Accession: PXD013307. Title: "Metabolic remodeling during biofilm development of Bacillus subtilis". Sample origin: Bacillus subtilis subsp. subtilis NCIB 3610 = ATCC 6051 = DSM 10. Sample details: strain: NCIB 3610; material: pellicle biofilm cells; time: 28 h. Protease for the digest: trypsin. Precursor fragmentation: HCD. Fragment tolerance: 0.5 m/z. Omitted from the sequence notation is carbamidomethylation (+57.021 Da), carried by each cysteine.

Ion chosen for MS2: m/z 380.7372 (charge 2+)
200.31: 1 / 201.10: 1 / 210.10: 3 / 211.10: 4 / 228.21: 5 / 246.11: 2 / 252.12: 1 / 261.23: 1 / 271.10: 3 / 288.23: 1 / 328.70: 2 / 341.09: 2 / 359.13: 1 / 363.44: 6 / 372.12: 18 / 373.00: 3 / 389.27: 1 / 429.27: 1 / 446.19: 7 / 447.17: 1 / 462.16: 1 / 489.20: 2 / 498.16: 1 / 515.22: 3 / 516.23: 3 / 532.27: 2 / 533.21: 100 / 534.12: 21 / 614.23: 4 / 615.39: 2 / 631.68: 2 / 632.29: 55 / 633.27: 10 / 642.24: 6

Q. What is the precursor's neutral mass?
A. Computed: 759.460 Da. Method: (m/z − 1.00728) × 2.

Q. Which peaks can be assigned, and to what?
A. [(446.19, "y4"), (533.21, "y5"), (632.29, "y6"), (271.10, "y2-NH3"), (515.22, "y5-H2O"), (614.23, "y6-H2O"), (210.10, "b2-H2O"), (211.10, "b2-NH3"), (447.17, "y4 isotope"), (534.12, "y5 isotope"), (633.27, "y6 isotope")]

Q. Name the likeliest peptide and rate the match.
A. {"KVSGTLR": "99%"}